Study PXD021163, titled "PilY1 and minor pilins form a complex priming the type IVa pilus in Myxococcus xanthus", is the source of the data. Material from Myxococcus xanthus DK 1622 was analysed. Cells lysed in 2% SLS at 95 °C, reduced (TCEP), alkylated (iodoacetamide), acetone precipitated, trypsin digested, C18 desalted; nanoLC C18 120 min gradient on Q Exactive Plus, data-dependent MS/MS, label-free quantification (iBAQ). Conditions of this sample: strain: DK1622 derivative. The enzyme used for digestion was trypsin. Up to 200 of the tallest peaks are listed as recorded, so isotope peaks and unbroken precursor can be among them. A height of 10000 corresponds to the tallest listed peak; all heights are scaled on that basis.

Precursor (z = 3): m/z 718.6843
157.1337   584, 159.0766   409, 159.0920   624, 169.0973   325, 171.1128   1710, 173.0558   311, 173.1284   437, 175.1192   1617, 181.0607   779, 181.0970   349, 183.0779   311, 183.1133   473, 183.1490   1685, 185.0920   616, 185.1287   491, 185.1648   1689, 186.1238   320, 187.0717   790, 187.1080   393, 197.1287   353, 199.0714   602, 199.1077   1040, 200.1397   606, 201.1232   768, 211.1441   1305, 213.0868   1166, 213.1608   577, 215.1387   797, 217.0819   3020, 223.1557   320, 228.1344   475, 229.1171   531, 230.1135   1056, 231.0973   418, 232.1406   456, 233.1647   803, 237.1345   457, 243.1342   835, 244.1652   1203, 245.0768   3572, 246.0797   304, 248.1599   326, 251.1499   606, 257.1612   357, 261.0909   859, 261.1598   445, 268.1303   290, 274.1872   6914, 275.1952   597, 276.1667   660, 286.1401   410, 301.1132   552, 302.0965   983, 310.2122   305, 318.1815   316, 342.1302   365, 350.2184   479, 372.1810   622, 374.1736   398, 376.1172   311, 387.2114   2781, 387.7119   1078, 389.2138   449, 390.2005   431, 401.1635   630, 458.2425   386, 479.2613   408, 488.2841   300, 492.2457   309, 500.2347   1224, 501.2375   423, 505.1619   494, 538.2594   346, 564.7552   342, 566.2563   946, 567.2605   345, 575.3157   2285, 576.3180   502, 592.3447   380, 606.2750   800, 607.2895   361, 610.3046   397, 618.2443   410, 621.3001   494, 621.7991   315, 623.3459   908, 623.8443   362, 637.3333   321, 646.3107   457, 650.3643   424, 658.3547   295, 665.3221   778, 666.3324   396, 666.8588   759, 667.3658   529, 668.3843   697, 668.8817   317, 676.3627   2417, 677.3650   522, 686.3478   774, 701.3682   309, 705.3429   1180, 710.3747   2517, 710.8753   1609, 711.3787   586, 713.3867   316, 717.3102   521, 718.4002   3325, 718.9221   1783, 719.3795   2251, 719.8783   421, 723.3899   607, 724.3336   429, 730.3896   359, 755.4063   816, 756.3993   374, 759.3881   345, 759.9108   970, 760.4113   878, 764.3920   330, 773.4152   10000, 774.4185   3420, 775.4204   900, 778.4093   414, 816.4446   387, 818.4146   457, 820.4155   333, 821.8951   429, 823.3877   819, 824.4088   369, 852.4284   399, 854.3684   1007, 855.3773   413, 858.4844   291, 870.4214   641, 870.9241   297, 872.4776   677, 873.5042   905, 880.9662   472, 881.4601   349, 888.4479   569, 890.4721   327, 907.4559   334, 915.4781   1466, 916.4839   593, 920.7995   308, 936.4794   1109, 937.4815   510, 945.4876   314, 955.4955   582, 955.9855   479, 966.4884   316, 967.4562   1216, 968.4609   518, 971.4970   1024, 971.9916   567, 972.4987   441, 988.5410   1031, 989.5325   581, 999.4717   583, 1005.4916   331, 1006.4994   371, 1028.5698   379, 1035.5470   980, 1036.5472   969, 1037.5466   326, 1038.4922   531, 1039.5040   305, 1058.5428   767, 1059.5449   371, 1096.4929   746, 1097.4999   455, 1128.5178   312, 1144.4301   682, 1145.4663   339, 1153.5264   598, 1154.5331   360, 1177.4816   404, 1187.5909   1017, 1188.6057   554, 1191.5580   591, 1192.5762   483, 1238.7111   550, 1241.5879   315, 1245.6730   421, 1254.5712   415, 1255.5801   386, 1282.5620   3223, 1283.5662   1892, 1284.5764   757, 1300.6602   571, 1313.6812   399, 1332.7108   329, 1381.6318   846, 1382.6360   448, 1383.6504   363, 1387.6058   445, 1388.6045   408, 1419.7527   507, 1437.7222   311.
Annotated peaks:
mz,ion
159.08,internal-EG-CO
169.10,internal-SV-H2O
171.11,internal-PT-CO
175.12,y1+
181.10,internal-PT-H2O
185.16,internal-LV-CO
187.07,internal-EG
187.11,internal-SV
197.13,internal-VP
199.11,internal-PT
201.12,internal-EV-CO
213.16,internal-LV
215.14,internal-EL-CO
217.08,a2+
223.16,internal-HI-CO
229.12,internal-EV
237.13,internal-VH
243.13,internal-EL
245.08,b2+
246.08,b2+ isotope
251.15,internal-HI
257.16,y2-NH3+
261.09,internal-EM
268.13,internal-GEV-H2O
274.19,y2+
286.14,internal-GEV
350.22,internal-LVH
374.17,internal-MEL
376.12,b3+
387.21,y7++
387.71,y7++ isotope
389.21,y3+
479.26,internal-ELVH
488.28,y4+
500.23,internal-PTSVD
501.24,internal-PTSVD isotope
505.16,b4+
575.32,y5+
576.32,y5+ isotope
618.24,b5+
658.35,y6-H2O+
676.36,y6+
677.37,y6+ isotope
755.41,y7-H2O+
773.42,y7+
774.42,y7+ isotope
775.42,y7+ 2nd isotope
816.44,y15-H2O++
854.37,b7+
855.38,b7+ isotope
872.48,y8+
880.97,y16-H2O++
881.46,y16-H2O++ isotope
955.50,y17++
967.46,b8+
968.46,b8+ isotope
1058.54,y10+
1059.54,y10+ isotope
1096.49,b9+
1097.50,b9+ isotope
1153.53,b10+
1154.53,b10+ isotope
1187.59,y11+
1254.57,a11+
1255.58,a11+ isotope
1282.56,b11+
1283.57,b11+ isotope
1284.58,b11+ 2nd isotope
1381.63,b12+
1382.64,b12+ isotope
1383.65,b12+ 2nd isotope
1437.72,y13+
Ranked matches:
1. DEMELVHIEGEVPTSVDVR (0.99)
PTMs: none | Calculated mass: 2153.0310 Da | Intensity explained: 49% | Bonds covered: 17 of 18 | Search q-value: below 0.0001 | Taxon: Myxococcus xanthus
Probably mixed in: LPDETEGKIEELVSSGSIDSIRPTATK [z=4] - b2+ 211.14, y2+ 248.16, b8+ 870.42, y9+ 988.54, b11+ 1241.59, y12+ 1245.67, y13+ 1332.71, y14+ 1419.75